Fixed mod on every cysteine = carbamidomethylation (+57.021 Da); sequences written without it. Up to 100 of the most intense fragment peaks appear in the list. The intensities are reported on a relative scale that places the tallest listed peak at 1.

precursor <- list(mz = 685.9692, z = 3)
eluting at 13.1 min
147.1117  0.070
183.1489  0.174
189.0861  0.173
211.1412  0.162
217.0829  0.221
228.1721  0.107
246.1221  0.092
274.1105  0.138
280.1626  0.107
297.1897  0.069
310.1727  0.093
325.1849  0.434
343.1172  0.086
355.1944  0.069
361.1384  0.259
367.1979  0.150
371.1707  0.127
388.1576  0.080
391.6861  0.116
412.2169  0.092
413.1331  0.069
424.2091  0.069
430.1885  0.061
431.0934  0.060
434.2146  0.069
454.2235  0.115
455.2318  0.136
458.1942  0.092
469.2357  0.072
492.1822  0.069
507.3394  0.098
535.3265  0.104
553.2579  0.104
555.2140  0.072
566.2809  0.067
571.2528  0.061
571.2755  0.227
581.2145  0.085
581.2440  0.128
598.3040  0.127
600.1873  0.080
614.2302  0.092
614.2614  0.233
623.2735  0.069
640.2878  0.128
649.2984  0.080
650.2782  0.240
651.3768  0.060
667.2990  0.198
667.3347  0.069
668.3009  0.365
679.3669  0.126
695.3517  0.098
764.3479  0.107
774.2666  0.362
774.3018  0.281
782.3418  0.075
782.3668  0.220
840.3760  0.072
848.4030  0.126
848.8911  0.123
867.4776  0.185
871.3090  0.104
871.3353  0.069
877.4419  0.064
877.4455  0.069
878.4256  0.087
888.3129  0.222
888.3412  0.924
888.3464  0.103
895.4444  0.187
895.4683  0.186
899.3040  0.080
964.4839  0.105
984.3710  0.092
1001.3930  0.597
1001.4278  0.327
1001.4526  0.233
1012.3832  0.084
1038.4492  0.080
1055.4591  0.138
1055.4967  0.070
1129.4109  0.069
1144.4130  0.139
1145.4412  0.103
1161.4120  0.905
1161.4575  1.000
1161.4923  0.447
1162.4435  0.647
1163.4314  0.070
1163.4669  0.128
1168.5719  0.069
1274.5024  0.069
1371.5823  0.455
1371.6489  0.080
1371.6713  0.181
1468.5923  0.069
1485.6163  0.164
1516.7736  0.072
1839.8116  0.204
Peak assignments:
m/z 147.1117: y1 +K
m/z 310.1727: y2 +Y
m/z 367.1979: y3 +G
m/z 454.2235: y4 +S
m/z 614.2614: y5 +C
m/z 774.3018: y6 +C
m/z 888.3412: y7 +N
m/z 1001.4278: y8 +I
m/z 1161.4575: y9 +C
m/z 1371.5823: y11 +PI
m/z 1485.6163: y12 +N
m/z 848.4030: y14(2+) +PL
m/z 1839.8116: y16 +GS
m/z 217.0829: b2 +SE
m/z 361.1384: b4 +GS
m/z 458.1942: b5 +P
m/z 571.2755: b6 +L
m/z 782.3668: b8 +NP
m/z 895.4444: b9 +I
m/z 1055.4967: b10 +C
m/z 1168.5719: b11 +I
m/z 871.3090: y7-17
m/z 1144.4130: y9-17
m/z 1468.5923: y12-17
m/z 553.2579: b6-18
m/z 667.2990: b7-18
m/z 668.3009: b7-17
m/z 764.3479: b8-18
m/z 877.4419: b9-18
m/z 878.4256: b9-17
m/z 1038.4492: b10-17
m/z 189.0861: a2
m/z 535.3265: int PLNPI
m/z 598.3040: int PICIN
ID: SEGSPLNPICINCCSGYK
Match probability: 99%
Mods: only the fixed ones
Elemental formula: C84H134N24O30S3
Precursor mass error: -0.1 ppm
Share of listed intensity explained: 43%
Backbone bonds with an ion: 15 of 17
Neutral mass: 2054.886 Da
Order taken from the database: S1-E2, G3-S4

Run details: Digestion was done with trypsin. The experiment used TripleTOF 5600 as its mass spectrometer.